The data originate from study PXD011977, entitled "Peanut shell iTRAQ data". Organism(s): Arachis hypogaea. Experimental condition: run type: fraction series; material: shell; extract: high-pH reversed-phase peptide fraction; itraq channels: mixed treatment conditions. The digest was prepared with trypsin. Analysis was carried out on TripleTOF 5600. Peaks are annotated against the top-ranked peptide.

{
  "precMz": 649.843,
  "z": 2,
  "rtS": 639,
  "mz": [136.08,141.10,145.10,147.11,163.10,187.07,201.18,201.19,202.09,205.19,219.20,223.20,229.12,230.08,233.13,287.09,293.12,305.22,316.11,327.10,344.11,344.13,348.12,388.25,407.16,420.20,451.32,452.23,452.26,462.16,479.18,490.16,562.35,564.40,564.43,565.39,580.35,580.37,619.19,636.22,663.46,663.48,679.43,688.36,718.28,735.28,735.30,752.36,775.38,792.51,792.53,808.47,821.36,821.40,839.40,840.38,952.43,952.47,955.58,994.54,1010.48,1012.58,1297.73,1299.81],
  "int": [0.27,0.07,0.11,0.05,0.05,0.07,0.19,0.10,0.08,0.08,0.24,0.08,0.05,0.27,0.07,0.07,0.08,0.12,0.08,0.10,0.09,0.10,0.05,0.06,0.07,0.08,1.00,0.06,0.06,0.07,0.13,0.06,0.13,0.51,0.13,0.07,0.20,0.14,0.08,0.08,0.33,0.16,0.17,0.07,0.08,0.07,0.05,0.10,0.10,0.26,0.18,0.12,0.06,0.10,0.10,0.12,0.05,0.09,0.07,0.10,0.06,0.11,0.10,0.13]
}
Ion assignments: y1 at 451.32, y2 at 564.40, y3 at 663.48, y4 at 792.51, y5 at 955.58, b2 at 230.08, b3 at 287.09, b4 at 344.11, b6 at 636.22, b7 at 735.30, y4-NH3(2+) at 388.25, b4-NH3 at 327.10, b5-NH3 at 490.16, b6-NH3 at 619.19, b7-NH3 at 718.28, a2 at 202.09, internal-GGYE at 407.16, imm(Y) at 136.08
Putative peptide: NDGGYEVIK[+304.2054]
Probability correct: 99%
Could also be: none close
Molecular formula: C50[13C]7H91N14[15N]O19
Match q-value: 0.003
Stretches of unproven order: N1-D2